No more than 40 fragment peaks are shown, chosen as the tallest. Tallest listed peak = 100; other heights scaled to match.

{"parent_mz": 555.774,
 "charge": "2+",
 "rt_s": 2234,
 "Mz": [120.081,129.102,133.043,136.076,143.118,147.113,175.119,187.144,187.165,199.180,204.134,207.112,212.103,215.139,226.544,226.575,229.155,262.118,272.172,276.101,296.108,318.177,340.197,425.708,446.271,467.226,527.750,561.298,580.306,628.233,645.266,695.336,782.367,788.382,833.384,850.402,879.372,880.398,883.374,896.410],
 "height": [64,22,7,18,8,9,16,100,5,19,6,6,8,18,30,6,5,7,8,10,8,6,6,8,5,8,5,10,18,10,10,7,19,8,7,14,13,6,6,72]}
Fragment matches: y1 at 175.119; y3 at 467.226; y4 at 580.306; y5 at 695.336; y6 at 782.367; y7 at 896.410; b2 at 215.139; a2 at 187.144; immonium Y at 136.076
Rank 1: TLNSDLYER
ID confidence: 0.99
PTMs: none; Bond coverage: 6 of 8; From protein: 2-C-methyl-D-erythritol 2,4-cyclodiphosphate synthase (ispF, A0AAE5XCH9); Neutral mass: 1109.533 Da

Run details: The biological material was derived from Fervidobacterium changbaicum. Recorded for this sample: strain: CBS-1; genome: CP026721. Digestion protease: trypsin. Instrument | Orbitrap Exploris 480.